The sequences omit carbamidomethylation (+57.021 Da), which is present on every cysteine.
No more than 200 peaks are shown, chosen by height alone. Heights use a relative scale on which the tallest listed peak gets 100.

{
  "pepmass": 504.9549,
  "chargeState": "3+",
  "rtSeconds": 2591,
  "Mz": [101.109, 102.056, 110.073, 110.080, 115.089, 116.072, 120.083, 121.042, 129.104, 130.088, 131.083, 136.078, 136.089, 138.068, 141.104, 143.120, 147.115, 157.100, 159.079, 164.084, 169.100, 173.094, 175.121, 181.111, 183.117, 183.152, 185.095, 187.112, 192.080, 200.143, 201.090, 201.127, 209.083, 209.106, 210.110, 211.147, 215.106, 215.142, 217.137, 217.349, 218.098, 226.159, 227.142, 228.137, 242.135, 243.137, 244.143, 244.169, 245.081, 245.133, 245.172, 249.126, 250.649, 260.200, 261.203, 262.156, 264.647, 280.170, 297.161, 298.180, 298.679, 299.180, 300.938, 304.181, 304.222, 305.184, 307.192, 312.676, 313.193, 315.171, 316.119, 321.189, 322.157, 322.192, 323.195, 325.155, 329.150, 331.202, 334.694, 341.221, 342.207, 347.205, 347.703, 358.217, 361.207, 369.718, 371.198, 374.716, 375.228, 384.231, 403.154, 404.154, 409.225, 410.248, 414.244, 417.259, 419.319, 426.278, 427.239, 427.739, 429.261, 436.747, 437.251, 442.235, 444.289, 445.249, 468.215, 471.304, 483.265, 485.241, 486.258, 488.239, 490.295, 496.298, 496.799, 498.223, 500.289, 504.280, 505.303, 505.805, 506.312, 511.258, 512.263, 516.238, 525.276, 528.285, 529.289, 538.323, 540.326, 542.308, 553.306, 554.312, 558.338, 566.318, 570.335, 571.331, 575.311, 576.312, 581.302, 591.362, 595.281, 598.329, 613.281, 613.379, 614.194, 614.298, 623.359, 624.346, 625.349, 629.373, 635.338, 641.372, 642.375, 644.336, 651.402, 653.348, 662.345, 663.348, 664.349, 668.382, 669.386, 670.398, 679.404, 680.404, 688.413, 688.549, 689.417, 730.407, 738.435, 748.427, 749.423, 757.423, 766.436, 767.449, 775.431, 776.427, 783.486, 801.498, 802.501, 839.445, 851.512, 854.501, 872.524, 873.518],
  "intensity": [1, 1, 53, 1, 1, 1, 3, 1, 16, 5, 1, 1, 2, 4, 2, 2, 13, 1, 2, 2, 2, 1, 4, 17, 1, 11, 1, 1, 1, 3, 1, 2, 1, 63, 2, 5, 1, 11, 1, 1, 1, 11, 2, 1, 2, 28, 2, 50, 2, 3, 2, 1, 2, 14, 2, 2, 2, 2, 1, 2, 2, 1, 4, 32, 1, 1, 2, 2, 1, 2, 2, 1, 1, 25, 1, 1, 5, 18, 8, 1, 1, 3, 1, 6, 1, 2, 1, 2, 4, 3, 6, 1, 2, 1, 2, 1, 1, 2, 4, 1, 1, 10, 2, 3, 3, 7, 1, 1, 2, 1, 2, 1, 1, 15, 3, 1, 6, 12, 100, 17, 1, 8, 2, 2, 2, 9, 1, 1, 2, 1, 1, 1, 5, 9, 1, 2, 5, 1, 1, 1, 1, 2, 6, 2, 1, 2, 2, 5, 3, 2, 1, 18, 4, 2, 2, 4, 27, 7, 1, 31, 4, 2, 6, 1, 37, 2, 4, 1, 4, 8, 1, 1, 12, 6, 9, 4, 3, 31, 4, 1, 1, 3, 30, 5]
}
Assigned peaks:
ion	m/z
y1	147.12
y2	260.20
y3	375.23
y5	575.31
y6	662.35
y7	775.43
y8^2	436.75
b2	200.14
b3	315.17
b4	414.24
b5	528.29
b5^2	264.65
b6	641.37
b6^2	321.19
b7^2	369.72
b8	851.51
y1-H2O	129.10
y1-NH3	130.09
y6-H2O	644.34
y7-H2O	757.42
b2-NH3	183.12
b3-H2O	297.16
b5-NH3	511.26
b6-H2O	623.36
b6-NH3	624.35
b6-NH3^2	312.68
b7-NH3^2	361.21
a5	500.29
a6	613.38
Imm-K	101.11
Imm-E	102.06
y2 isotope	261.20
y8^2 isotope	437.25
b5-NH3 isotope	512.26
b5 isotope	529.29
y5 isotope	576.31
b6-NH3 isotope	625.35
b6 isotope	642.38
y6 isotope	663.35
y6 2nd isotope	664.35
y7 isotope	776.43
ID: AKDVNLPLSAEDIK 99%
PTMs: none
Elemental formula: C66H113N17O23
Theoretical neutral mass: 1511.8195 Da
Matched intensity: 19%
From protein: Peptide deformylase (defB, A0A1D2K9P2)
Residues: 19-32
Protein's organism: Brochothrix thermosphacta
Precursor neutral mass: 1511.843 Da
Apparently also in the isolation window: HALPFLSPK [z=2] - b2 209.11, y2 244.17, b3 322.19, y3 331.20, y4 444.29, b5 566.32, y5 591.36, b6 679.40, y6 688.41, b7 766.44, y7 801.50

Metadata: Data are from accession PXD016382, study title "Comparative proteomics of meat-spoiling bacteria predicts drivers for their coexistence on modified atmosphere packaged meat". The protein sample was treated with trypsin for digestion. Instrument: Q Exactive HF-X; fragmentation: HCD.